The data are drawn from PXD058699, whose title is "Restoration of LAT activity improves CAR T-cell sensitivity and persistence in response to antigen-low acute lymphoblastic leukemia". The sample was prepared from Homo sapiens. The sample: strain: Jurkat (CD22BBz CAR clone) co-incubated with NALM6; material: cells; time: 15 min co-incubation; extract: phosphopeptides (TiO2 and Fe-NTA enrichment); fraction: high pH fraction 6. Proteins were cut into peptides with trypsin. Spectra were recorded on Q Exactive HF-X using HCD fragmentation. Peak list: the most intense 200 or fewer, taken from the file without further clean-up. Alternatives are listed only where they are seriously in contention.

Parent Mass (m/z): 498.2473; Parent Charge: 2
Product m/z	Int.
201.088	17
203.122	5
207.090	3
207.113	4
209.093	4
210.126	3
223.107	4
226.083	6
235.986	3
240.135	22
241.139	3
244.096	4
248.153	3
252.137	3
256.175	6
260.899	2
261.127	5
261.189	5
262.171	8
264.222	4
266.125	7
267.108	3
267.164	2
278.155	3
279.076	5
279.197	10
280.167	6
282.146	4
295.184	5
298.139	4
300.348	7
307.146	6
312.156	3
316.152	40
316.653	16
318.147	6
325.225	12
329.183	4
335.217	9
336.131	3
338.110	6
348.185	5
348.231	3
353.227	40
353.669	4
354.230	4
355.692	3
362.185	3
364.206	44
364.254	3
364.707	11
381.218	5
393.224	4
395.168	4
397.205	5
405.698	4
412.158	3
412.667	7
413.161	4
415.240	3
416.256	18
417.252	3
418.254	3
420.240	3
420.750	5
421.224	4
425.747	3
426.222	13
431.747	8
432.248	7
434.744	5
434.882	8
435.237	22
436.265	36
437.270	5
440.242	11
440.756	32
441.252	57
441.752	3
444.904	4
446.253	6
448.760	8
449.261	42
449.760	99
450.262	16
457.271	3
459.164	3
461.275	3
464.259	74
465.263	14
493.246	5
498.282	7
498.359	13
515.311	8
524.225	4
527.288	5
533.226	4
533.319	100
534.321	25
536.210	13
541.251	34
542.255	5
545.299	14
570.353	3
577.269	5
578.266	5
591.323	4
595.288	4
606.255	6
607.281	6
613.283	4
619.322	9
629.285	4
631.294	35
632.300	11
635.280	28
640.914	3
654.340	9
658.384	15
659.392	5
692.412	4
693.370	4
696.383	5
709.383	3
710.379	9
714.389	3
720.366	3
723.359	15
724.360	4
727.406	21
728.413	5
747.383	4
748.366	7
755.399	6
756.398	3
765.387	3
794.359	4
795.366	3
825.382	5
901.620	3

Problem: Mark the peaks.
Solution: 240.135 (b3-H3PO4+) | 241.139 (b3-H3PO4+ isotope) | 261.189 (y2-H2O+) | 262.171 (y2-NH3+) | 279.197 (y2+) | 338.110 (b3+) | 364.206 (y6-H3PO4++) | 364.707 (y6-H3PO4++ isotope) | 416.256 (y3+) | 420.750 (y7-H3PO4++) | 449.261 (precursor-H3PO4++) | 527.288 (y4-H2O+) | 545.299 (y4+) | 619.322 (b6-H3PO4+) | 658.384 (y5+) | 659.392 (y5+ isotope) | 727.406 (y6-H3PO4+) | 728.413 (y6-H3PO4+ isotope) | 747.383 (b7-H3PO4+) | 825.382 (y6+)

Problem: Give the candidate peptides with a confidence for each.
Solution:
  GLS[Phospho]LEHQK[Label:2H(4)] [confident]

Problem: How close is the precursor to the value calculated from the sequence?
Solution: The computed m/z is 498.2466; the error is therefore +1.4 ppm.

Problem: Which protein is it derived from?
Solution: Protein MTSS 2 (MTSS2, Q765P7), residues 454 to 461.

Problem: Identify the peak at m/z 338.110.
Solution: m/z 338.110: b3+, the first 3 residues (GLS), charge 1+.

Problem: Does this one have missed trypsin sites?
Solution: No site was missed.